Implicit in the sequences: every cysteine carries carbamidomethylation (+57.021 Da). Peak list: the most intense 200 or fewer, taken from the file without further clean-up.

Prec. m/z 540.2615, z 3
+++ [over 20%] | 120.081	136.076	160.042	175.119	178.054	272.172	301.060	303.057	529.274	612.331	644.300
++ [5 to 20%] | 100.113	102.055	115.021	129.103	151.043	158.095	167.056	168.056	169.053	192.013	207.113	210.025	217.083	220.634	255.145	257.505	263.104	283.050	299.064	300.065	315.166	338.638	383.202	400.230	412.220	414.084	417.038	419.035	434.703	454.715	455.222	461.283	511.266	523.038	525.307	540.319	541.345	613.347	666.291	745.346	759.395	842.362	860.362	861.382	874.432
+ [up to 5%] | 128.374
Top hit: KGEPLSFDTDEQPR
Estimated probability: 0.99
Runners-up: -
PTMs: none | Molecular formula: C69H107N19O26 | Matched intensity: 43% | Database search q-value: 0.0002 | Measured neutral mass: 1617.763 Da | Order taken from the database: K1-E3
Marked peaks: 120.08 (imm F), 272.17 (y2), 175.12 (y1), 529.27 (y4), 612.33 (b6), 644.30 (y5), 745.35 (y6), 860.36 (y7), 511.27 (y4-H2O), 525.31 (b5), 255.15 (y2-NH3), 102.06 (imm E), 217.08 (int(DT)), 400.23 (y3), 263.10 (int(FD)), 412.22 (b4), 759.40 (b7), 874.43 (b8), 158.10 (y1-NH3), 842.36 (y7-H2O), 315.17 (b3), 383.20 (y3-NH3)

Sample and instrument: Protein digestion was performed with trypsin. Instrument used: Orbitrap Fusion. The peak lists were processed by MaxQuant, which moves fragments of known charge to their 1+ m/z.